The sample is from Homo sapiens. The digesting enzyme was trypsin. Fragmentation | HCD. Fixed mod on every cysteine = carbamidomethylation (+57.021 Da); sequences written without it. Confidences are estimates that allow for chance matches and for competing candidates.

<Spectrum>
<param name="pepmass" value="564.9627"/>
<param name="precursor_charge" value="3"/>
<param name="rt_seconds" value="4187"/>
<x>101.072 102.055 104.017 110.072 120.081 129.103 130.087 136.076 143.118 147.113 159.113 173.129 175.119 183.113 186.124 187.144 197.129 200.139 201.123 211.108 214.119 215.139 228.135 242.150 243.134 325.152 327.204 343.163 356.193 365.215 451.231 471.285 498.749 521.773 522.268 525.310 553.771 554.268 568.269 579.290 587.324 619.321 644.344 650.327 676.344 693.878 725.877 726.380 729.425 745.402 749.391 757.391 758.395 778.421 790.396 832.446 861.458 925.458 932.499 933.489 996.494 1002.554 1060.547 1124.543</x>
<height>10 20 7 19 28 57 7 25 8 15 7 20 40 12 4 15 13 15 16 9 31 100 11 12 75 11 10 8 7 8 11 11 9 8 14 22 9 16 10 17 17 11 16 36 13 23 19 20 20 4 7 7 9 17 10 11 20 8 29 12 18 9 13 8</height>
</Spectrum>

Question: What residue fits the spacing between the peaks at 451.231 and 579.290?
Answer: The two peaks differ by 128.059; this matches glutamine (Q), residue mass 128.059.

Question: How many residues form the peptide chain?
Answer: Residues: 14.

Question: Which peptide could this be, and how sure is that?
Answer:
  LEVNLQAM[Oxidation]KAQFER (0.99)

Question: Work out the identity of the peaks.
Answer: {"101.072": "imm. Q", "102.055": "imm. E", "120.081": "imm. F", "175.119": "y1", "186.124": "int. VN-CO", "200.139": "int. KA", "214.119": "int. VN", "215.139": "a2", "228.135": "int. NL", "242.150": "int. LQ", "243.134": "b2", "325.152": "int. EVN-H2O", "327.204": "int. VNL", "343.163": "int. EVN", "356.193": "int. NLQ", "451.231": "y3", "498.749": "y8 2+", "553.771": "y9-H2O 2+", "554.268": "y9-NH3 2+", "579.290": "y4", "587.324": "y10-CH4SO 2+", "619.321": "y10 2+", "644.344": "y11-CH4SO 2+", "650.327": "y5", "676.344": "y11 2+", "693.878": "y12-CH4SO 2+", "725.877": "y12 2+", "726.380": "y12 2+ isotope", "758.395": "y13-CH4SO 2+", "778.421": "y6", "790.396": "y13 2+", "861.458": "y7-CH4SO", "925.458": "y7", "932.499": "y8-CH4SO", "996.494": "y8", "1060.547": "y9-CH4SO", "1124.543": "y9"}

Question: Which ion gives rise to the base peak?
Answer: The ion observed at m/z 215.139 is a2. It represents the first 2 residues (LE), charge 1+, minus CO.

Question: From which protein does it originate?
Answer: Myosin-9 (MYH9, P35579), residues 1558 to 1571.

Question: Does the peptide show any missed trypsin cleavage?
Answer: Missed cleavage count: 1; located after K9.